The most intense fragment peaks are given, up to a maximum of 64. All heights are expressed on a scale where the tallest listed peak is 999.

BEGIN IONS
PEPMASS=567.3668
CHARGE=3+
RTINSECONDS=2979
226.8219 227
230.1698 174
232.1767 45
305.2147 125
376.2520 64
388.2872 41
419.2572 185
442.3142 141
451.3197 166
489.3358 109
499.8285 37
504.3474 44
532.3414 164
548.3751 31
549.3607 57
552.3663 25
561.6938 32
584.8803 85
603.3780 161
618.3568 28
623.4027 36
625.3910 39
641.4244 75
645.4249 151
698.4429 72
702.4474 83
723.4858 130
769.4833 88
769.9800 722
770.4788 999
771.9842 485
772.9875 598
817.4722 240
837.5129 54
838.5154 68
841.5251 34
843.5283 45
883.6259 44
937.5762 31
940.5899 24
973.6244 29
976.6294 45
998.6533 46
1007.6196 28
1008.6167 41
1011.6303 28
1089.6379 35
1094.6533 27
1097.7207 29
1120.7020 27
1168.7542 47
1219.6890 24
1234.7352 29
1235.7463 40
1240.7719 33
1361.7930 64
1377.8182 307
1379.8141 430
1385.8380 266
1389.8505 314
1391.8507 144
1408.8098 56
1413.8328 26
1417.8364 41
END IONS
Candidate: (tmtpro)-NLAVDK(tmtpro)K(tmtpro)
Probability: 99%
PTMs: a TMTpro tag on the N-terminus, a TMTpro tag on K6 and a TMTpro tag on K7
Precursor mass error: -1.7 ppm
Backbone bonds with an ion: 6 of 6
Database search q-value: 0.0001
Taxon: Bdellovibrio bacteriovorus
Neutral mass: 1699.079 Da
Stretches of unproven order: none
Fragment annotation: 305.2147 tag ion | 419.2572 b(1) | 442.3142 y(2)²⁺ | 451.3197 y(1) | 499.8285 y(3)²⁺ | 504.3474 a(2) | 532.3414 b(2) | 549.3607 y(4)²⁺ | 561.6938 precursor-NH3³⁺ | 584.8803 y(5)²⁺ | 603.3780 b(3) | 625.3910 b(6)²⁺ | 641.4244 y(6)²⁺ | 702.4474 b(4) | 817.4722 b(5) | 883.6259 y(2) | 998.6533 y(3) | 1097.7207 y(4) | 1168.7542 y(5)

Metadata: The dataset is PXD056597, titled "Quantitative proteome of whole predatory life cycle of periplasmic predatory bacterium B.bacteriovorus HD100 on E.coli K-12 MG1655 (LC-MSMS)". Derived from Bdellovibrio bacteriovorus HD100. Proteins were subjected to digestion with trypsin. The instrument used was Orbitrap Fusion Lumos.